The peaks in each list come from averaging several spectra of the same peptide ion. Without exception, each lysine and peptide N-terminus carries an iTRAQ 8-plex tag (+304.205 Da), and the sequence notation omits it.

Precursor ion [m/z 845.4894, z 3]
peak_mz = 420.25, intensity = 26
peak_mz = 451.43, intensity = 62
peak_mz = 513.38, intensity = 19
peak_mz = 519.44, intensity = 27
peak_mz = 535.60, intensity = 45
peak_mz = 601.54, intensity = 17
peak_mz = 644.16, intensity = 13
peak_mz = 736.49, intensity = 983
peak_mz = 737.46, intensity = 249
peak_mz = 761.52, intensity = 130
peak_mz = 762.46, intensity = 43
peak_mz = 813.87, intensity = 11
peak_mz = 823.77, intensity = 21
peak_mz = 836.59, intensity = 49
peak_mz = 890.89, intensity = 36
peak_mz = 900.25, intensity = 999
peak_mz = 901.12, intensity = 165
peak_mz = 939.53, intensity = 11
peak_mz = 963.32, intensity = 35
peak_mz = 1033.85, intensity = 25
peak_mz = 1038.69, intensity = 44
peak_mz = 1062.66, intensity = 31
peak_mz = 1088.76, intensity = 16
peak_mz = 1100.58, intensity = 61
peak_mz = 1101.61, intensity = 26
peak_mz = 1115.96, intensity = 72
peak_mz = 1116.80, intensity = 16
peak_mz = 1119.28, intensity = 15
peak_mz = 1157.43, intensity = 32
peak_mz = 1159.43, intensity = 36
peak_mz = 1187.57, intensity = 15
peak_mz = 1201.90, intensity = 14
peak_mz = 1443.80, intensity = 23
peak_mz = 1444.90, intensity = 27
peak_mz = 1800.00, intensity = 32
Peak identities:
451.43  y1
736.49  y4
1062.66  y7
420.25  b1
519.44  b2
761.52  b4
1100.58  b7
900.25  b14^2
890.89  b14-18^2
1033.85  b17-18^2
1444.90  a11
737.46  y4+i
762.46  b4+i
1101.61  b7+i
Candidates, best first:
* DVIEPLESVSVNLVPTSK (very likely, 90%)
Chemical formula: C99[13C]14H192N26[15N]2O36 | Protein match: PsbP-like protein 1, chloroplastic (PPL1, P82538) | Protein positions: 113-130 | Residues whose order the peaks leave open: I3-E4, P5-E7, S8-V11, N12-V14, P15-S17

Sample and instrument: Sample species: Arabidopsis thaliana. Fragmented by CID. Expect fragment mass errors of up to 0.5 m/z.